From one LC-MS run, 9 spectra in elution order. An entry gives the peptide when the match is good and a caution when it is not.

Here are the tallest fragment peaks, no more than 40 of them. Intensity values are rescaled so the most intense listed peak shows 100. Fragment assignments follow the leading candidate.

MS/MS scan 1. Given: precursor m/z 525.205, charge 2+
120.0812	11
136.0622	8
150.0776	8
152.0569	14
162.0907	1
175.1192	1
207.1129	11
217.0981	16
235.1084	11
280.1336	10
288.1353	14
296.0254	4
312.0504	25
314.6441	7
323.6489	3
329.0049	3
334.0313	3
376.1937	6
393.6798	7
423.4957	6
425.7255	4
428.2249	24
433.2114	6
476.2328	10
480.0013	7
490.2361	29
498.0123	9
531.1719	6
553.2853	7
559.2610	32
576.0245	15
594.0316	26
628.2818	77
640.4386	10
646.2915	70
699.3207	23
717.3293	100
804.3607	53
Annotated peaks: 120.0812 = Imm-F; 175.1192 = y1; 207.1129 = a2; 217.0981 = b2-H2O; 235.1084 = b2; 280.1336 = y7-H3PO4^2; 288.1353 = b3-H2O; 323.6489 = y8-H3PO4^2; 376.1937 = y4; 433.2114 = y5; 490.2361 = y6; 559.2610 = y7-H3PO4; 646.2915 = y8-H3PO4; 717.3293 = y9-H3PO4; 804.3607 = y10-H3PO4
First choice: FSASS(ph)GGGGSR (0.98)
Modifications: phosphorylation on S5; Backbone bonds with an ion: 5 of 10; Taxon: Mus musculus; Measured neutral mass: 1048.395 Da

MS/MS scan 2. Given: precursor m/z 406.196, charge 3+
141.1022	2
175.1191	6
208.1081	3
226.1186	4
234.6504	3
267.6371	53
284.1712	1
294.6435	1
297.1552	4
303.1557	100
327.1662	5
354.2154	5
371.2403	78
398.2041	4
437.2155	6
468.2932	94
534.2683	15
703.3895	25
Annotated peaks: 141.1022 = a2; 175.1191 = y1; 226.1186 = int(PQ); 234.6504 = y4^2; 297.1552 = b3; 327.1662 = int(PQT); 354.2154 = y3-NH3; 371.2403 = y3; 398.2041 = b4; 468.2932 = y4
First choice: APQTSS(ph)PPPVR (0.65); alternatively APQTS(ph)SPPPVR (0.30)
The doubt is over which residue is modified.
Taxon: Mus musculus; Measured neutral mass: 1215.566 Da

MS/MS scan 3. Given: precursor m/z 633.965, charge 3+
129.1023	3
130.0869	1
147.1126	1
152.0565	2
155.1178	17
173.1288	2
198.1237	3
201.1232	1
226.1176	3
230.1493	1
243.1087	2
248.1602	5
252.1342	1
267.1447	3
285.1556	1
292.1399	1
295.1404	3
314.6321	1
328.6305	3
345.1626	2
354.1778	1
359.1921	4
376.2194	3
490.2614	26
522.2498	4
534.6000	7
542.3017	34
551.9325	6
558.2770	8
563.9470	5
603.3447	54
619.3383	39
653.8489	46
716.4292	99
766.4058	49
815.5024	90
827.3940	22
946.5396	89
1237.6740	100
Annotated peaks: 129.1023 = y1-H2O; 130.0869 = y1-NH3; 147.1126 = y1; 173.1288 = a2; 201.1232 = b2; 230.1493 = y2-H2O; 243.1087 = int(NQ); 248.1602 = y2; 292.1399 = int(PGH); 359.1921 = y3-NH3; 376.2194 = y3; 490.2614 = y4; 522.2498 = int(PGHMV); 542.3017 = y9^2; 603.3447 = y5; 619.3383 = y11^2; 653.8489 = y12-H3PO4^2; 716.4292 = y6; 815.5024 = y7; 946.5396 = y8; 1237.6740 = y11
First choice: ISS(ph)KS(ph)PGHMVILNQTK (0.80); alternatively IS(ph)SKS(ph)PGHMVILNQTK (0.15)
The doubt is over which residue is modified.
Taxon: Mus musculus; Measured neutral mass: 1898.873 Da

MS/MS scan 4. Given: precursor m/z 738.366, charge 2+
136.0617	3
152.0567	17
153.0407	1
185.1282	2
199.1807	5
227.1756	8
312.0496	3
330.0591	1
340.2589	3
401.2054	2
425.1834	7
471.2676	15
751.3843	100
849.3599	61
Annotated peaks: 185.1282 = int(LA); 199.1807 = a2; 227.1756 = b2; 340.2589 = b3; 401.2054 = int(LATD); 425.1834 = y8^2; 471.2676 = y4; 751.3843 = y8-H3PO4; 849.3599 = y8
First choice: LLLATDPGGS(ph)PAQR (0.90)
Modifications: phosphorylation on S10; Backbone bonds with an ion: 4 of 13; Taxon: Mus musculus; Measured neutral mass: 1474.717 Da

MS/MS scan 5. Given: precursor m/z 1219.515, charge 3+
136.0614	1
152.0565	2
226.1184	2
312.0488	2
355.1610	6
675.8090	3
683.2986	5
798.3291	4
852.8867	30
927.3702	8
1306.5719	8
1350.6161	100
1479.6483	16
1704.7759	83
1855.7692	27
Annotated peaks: 226.1184 = int(PQ); 355.1610 = int(PQE); 675.8090 = y12^2; 683.2986 = y6; 798.3291 = y7; 852.8867 = y15^2; 927.3702 = y8; 1306.5719 = b12-H3PO4; 1350.6161 = y12; 1479.6483 = y13; 1704.7759 = y15
First choice: YVS(ph)SDGTEKEEVTMQGMPQEPVNIEDGDNYSK (0.25); alternatively YVSS(ph)DGTEKEEVTMQGMPQEPVNIEDGDNYSK (0.25); alternatively YVSSDGT(ph)EKEEVTMQGMPQEPVNIEDGDNYSK (0.10); alternatively something unlisted (0.40)
The doubt is over which residue is modified.
Measured neutral mass: 3655.523 Da

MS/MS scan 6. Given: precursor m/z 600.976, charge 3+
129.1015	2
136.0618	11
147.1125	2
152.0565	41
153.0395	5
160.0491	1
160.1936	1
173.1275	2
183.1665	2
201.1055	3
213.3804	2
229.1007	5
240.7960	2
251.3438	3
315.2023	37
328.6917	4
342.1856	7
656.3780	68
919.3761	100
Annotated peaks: 129.1015 = y1-H2O; 147.1125 = y1; 201.1055 = int(PM-CO); 229.1007 = int(PM); 315.2023 = y3; 328.6917 = y6^2; 342.1856 = int(LPM); 656.3780 = y6; 919.3761 = b9
First choice: GSS(ph)PKPPGMILPMIPAK (0.70); alternatively GS(ph)SPKPPGMILPMIPAK (0.15)
The doubt is over which residue is modified.
Taxon: Mus musculus; Measured neutral mass: 1799.906 Da

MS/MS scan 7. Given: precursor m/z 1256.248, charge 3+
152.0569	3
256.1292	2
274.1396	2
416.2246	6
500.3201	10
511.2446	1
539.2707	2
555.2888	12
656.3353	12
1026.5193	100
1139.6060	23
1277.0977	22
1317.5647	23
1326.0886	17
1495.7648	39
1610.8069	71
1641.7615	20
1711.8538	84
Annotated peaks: 256.1292 = int(SSV-H2O); 274.1396 = int(SSV); 539.2707 = b5-H3PO4; 555.2888 = y5; 656.3353 = y6; 1026.5193 = y10; 1139.6060 = y11; 1317.5647 = b12-H3PO4; 1495.7648 = y15
First choice: ANQS(ph)RPNSS(ph)ALETLGGEALTNGGLELPSSVTPSHSK (0.15); alternatively ANQS(ph)RPNS(ph)SALETLGGEALTNGGLELPSSVTPSHSK (0.15); alternatively ANQSRPNS(ph)S(ph)ALETLGGEALTNGGLELPSSVTPSHSK (0.10); alternatively something unlisted (0.60)
The doubt is over which residue is modified.
Measured neutral mass: 3765.722 Da

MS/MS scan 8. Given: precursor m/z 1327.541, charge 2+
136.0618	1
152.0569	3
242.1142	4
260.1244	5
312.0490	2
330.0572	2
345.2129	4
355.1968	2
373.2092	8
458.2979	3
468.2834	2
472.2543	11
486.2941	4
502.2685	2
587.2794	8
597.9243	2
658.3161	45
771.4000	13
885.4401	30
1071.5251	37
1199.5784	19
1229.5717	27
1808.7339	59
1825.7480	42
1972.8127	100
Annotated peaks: 242.1142 = b3-H2O; 260.1244 = b3; 345.2129 = a4; 355.1968 = b4-H2O; 373.2092 = b4; 458.2979 = a5; 468.2834 = b5-H2O; 472.2543 = y4; 486.2941 = b5; 587.2794 = y5; 658.3161 = y6; 771.4000 = y7; 885.4401 = y8; 1071.5251 = y9; 1199.5784 = y10
First choice: TSALLFS(ph)S(ph)DEEDQWNIADSHTK (0.90)
Modifications: phosphorylation on S7 and phosphorylation on S8; Backbone bonds with an ion: 10 of 21; Taxon: Mus musculus; Measured neutral mass: 2653.067 Da

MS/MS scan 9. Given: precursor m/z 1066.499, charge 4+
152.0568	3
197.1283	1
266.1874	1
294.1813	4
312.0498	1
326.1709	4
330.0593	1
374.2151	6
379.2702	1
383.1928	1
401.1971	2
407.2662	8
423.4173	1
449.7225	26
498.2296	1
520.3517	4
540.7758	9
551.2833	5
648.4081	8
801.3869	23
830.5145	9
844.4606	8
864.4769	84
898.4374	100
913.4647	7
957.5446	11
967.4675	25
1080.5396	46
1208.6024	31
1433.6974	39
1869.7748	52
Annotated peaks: 197.1283 = int(PV); 294.1813 = int(PPV); 326.1709 = int(EPV); 374.2151 = y4; 383.1928 = int(PVEG); 401.1971 = y8^2; 407.2662 = int(PPVL); 449.7225 = y9^2; 520.3517 = int(PPVLI); 540.7758 = y11-H3PO4^2; 551.2833 = int(PVEGPA); 648.4081 = int(PPVLIQ); 801.3869 = y8; 864.4769 = y17-H3PO4^2; 898.4374 = y9; 913.4647 = y17^2; 967.4675 = y10-H3PO4; 1080.5396 = y11-H3PO4; 1208.6024 = y12-H3PO4; 1869.7748 = b16-H2O
First choice: EASS(ph)PPTHIQLQEEMEPVEGPAPPVLIQLS(ph)PPNTDAGAR (0.45); alternatively EAS(ph)SPPTHIQLQEEMEPVEGPAPPVLIQLS(ph)PPNTDAGAR (0.10); alternatively something unlisted (0.45)
The doubt is over which residue is modified.
Measured neutral mass: 4261.967 Da

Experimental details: The sample was prepared from Mus musculus. Lysis in 8 M urea, dilution to 2 M with HEPES, trypsin digestion, Oasis-HLB desalting, TiO2 phosphopeptide enrichment; LC-MS/MS on Q Exactive Plus. Experimental condition: extract: TiO2 phosphopeptide enrichment. The proteins underwent trypsin digestion. The instrument used was Q Exactive Plus.